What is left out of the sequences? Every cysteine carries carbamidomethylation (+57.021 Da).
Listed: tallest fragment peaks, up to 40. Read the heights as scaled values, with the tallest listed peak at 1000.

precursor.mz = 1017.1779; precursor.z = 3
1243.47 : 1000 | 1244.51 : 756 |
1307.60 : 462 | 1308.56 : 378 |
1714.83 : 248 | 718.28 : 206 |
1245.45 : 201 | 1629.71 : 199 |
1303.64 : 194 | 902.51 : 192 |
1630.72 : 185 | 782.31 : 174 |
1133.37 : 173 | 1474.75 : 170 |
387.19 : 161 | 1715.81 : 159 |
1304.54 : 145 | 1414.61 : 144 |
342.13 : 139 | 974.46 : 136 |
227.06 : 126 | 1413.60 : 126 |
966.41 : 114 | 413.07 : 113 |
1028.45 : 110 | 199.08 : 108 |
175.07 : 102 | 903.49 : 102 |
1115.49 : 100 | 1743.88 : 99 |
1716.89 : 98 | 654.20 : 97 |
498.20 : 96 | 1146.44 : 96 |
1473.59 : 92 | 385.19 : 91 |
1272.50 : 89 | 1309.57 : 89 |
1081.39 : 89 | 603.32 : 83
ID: ESLLEEFREVALGVGIPEDAIFTM(ox)PDR
Reliability: 0.90
Other possibilities: none in contention
Modified residues: oxidation on M24 | Monoisotopic mass: 3048.5114 Da | Precursor error: +0.2 ppm | Bond coverage: 11 of 26 | Observed mass: 3048.512 Da
What each peak is:
1243.47 : 1000 [?] | 1244.51 : 756 [?] |
1307.60 : 462 [y11] | 1308.56 : 378 [y11 isotope] |
1714.83 : 248 [?] | 718.28 : 206 [?] |
1245.45 : 201 [?] | 1629.71 : 199 [b15] |
1303.64 : 194 [b11] | 902.51 : 192 [?] |
1630.72 : 185 [b15 isotope] | 782.31 : 174 [y6] |
1133.37 : 173 [b9] | 1474.75 : 170 [?] |
387.19 : 161 [y3] | 1715.81 : 159 [?] |
1304.54 : 145 [b11 isotope] | 1414.61 : 144 [?] |
342.13 : 139 [?] | 974.46 : 136 [y26(3+)] |
227.06 : 126 [?] | 1413.60 : 126 [?] |
966.41 : 114 [y8] | 413.07 : 113 [?] |
1028.45 : 110 [?] | 199.08 : 108 [b2-H2O] |
175.07 : 102 [y1] | 903.49 : 102 [?] |
1115.49 : 100 [b9-H2O] | 1743.88 : 99 [?] |
1716.89 : 98 [?] | 654.20 : 97 [y11(2+)] |
498.20 : 96 [?] | 1146.44 : 96 [?] |
1473.59 : 92 [b13] | 385.19 : 91 [?] |
1272.50 : 89 [?] | 1309.57 : 89 [?] |
1081.39 : 89 [y9] | 603.32 : 83 [?]

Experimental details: Cleaved with trypsin. Frag. method: HCD. Fragment m/z values are accurate only to about 0.5.